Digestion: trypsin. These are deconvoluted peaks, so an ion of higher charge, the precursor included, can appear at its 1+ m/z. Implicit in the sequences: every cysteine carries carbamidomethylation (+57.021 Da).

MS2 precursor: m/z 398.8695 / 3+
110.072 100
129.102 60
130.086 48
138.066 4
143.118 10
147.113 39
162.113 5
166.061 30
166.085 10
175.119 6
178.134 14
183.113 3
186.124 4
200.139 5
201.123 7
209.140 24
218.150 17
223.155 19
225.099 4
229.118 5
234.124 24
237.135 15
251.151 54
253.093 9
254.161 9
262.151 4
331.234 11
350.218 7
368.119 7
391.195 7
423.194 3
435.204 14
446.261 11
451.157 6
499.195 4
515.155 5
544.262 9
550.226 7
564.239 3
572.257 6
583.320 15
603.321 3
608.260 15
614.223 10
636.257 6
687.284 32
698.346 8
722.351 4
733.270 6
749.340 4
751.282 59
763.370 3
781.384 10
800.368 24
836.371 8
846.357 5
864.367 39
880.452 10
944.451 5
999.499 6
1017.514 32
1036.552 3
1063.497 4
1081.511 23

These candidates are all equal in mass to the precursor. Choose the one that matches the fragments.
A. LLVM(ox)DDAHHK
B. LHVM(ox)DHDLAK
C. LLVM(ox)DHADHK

Candidate B. How many b and y ions match? 2 for A, 13 for B and 2 for C.

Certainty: confident, 99%
Fragment annotation:
imm(H)	110.07
y1-H2O	129.10
y1-NH3	130.09
y1	147.11
y2-H2O	200.14
y2-NH3	201.12
HV-CO internal	209.14
y2	218.15
a2	223.16
DH-CO internal	225.10
DL internal	229.12
HV internal	237.14
b2	251.15
DH internal	253.09
y3	331.23
b3	350.22
DHD internal	368.12
y7-CH4SO²⁺	391.20
y7²⁺	423.19
y4	446.26
HVM(ox)D internal	499.20
M(ox)DHD internal	515.16
y5	583.32
y6	698.35
b6	749.34
y7-CH4SO	781.38
b7-CH4SO	800.37
a7	836.37
b7-H2O	846.36
b7	864.37
y8-CH4SO	880.45
y8	944.45
y9-CH4SO	1017.51
y9-H2O	1063.50
y9	1081.51